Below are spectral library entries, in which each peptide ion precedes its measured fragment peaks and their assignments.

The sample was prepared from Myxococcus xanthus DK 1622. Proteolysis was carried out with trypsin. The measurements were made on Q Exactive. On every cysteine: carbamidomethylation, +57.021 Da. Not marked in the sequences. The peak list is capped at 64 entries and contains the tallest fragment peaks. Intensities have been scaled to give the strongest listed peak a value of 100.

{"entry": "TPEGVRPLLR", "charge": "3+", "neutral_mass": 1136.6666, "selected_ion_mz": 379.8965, "peak_list": [[470.291, 100.0, "y8²⁺"], [405.769, 81.2, "y7²⁺"], [518.817, 66.0, "y9²⁺"], [86.097, 65.7, "immonium L/I"], [346.213, 56.0, "y9³⁺"], [175.119, 36.3, "y1"], [120.081, 34.4], [129.102, 31.5, "int GV-CO"], [199.108, 24.0, "b2"], [84.045, 21.9, "immonium E-H2O"], [171.113, 18.0, "a2"], [498.340, 16.6, "y4"], [461.286, 15.9, "y8-H2O²⁺"], [262.118, 15.6], [199.180, 13.6, "int LL-CO"], [84.082, 12.4], [147.113, 11.4], [227.103, 9.7, "int PE"], [316.166, 8.2], [130.086, 8.0], [232.129, 7.9], [510.303, 7.0, "y9-NH3²⁺"], [153.102, 6.7], [110.072, 6.6], [669.354, 6.1], [112.087, 5.9, "immonium R-NH3"], [793.500, 5.2, "y7-NH3"], [158.092, 5.1, "y1-NH3"], [244.166, 5.0], [531.311, 4.9], [217.097, 4.9], [245.092, 4.8], [167.081, 4.4], [102.056, 4.3, "immonium E"], [288.202, 4.1, "y2"], [115.087, 4.1], [143.117, 3.9], [494.259, 3.7], [249.674, 3.6, "y4²⁺"], [765.463, 3.5], [181.097, 3.5, "b2-H2O"], [637.416, 3.4, "y5-NH3"], [215.101, 3.3], [227.175, 3.2, "int LL"], [340.211, 3.2], [922.545, 3.2, "y8-NH3"], [104.053, 3.1], [270.151, 3.0], [234.124, 3.0], [462.278, 3.0], [157.097, 3.0, "int GV"], [197.128, 2.9], [116.071, 2.8], [348.226, 2.8], [377.259, 2.7, "y6²⁺"], [127.087, 2.6], [169.133, 2.5], [512.272, 2.5], [285.134, 2.5], [240.135, 2.4], [359.218, 2.4], [271.176, 2.3, "y2-NH3"], [218.150, 2.3], [636.420, 2.3]]}
How sure: very strong, 99%

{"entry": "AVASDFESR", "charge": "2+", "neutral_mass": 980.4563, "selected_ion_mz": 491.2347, "peak_list": [[110.072, 100.0], [143.118, 72.9, "a2"], [72.082, 65.1, "immonium V"], [402.176, 40.1], [811.359, 37.4, "y7"], [136.076, 34.9], [86.097, 34.8], [755.403, 34.2], [171.113, 29.8, "b2"], [227.114, 28.9], [70.066, 28.8], [84.082, 21.0], [129.103, 20.1], [175.119, 19.8, "y1"], [120.081, 15.8, "immonium F"], [642.322, 15.2], [571.280, 14.4], [461.719, 14.3], [147.113, 14.0], [277.171, 11.9], [276.166, 11.6], [727.406, 11.3], [740.319, 11.1, "y6"], [262.152, 10.8, "y2"], [130.086, 10.4], [482.731, 10.1], [74.061, 5.8], [301.189, 5.6], [102.056, 5.6, "immonium E"], [84.045, 5.5, "immonium E-H2O"], [653.290, 5.3, "y5"], [538.258, 5.2, "y4"], [232.075, 4.9], [446.729, 4.8], [209.104, 4.8], [112.087, 4.6, "immonium R-NH3"], [110.064, 4.4], [185.092, 4.4], [201.087, 4.2], [393.173, 4.1], [104.053, 3.9], [169.133, 3.8], [235.143, 3.8], [260.196, 3.5], [476.729, 3.5], [280.100, 3.2], [482.259, 3.1], [141.102, 2.9], [203.121, 2.9], [115.086, 2.9], [113.071, 2.8]]}
How sure: very strong, 99%

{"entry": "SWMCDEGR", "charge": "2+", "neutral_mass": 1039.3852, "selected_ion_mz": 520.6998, "peak_list": [[246.124, 100.0, "a2"], [767.280, 96.6, "y6"], [274.119, 64.1, "b2"], [636.240, 46.5, "y5"], [187.087, 45.2], [132.081, 35.7], [361.183, 31.5, "y3"], [115.051, 29.7], [86.097, 21.2], [232.140, 18.6, "y2"], [104.053, 17.7, "immonium M"], [175.119, 16.1, "y1"], [476.209, 14.5, "y4"], [72.082, 12.8], [110.072, 12.5], [84.081, 11.9], [159.091, 10.4, "immonium W"], [129.103, 10.2], [300.062, 9.0], [147.113, 8.9], [299.062, 7.7], [130.065, 6.5], [130.086, 6.3], [204.134, 5.9], [167.055, 5.7], [201.123, 5.3], [102.055, 4.8, "immonium E"], [149.074, 4.8], [133.043, 4.7, "immonium C(cam)"], [120.081, 4.6], [170.060, 4.5], [112.087, 4.3, "immonium R-NH3"], [229.097, 4.3], [245.129, 3.9], [84.045, 3.7, "immonium E-H2O"], [158.094, 3.6, "y1-NH3"], [407.105, 3.6, "int MCD"], [468.672, 3.6, "y7-NH3²⁺"], [292.078, 3.6, "int MC"], [145.061, 3.5], [302.134, 3.5], [136.076, 3.4], [74.061, 3.4], [301.059, 3.2], [503.265, 3.2], [173.128, 3.1], [619.215, 3.1, "y5-NH3"], [129.066, 3.0], [562.228, 3.0], [490.302, 3.0], [502.277, 2.9], [183.113, 2.8], [85.040, 2.5], [750.254, 2.5, "y6-NH3"], [215.114, 2.5, "y2-NH3"], [201.102, 2.5], [217.135, 2.4], [276.064, 2.4, "int CD"], [351.202, 2.4], [353.182, 2.3], [183.092, 2.3], [290.132, 2.3], [384.143, 2.2, "y6²⁺"], [405.107, 2.2, "int CDE"]]}
How sure: very strong, 99%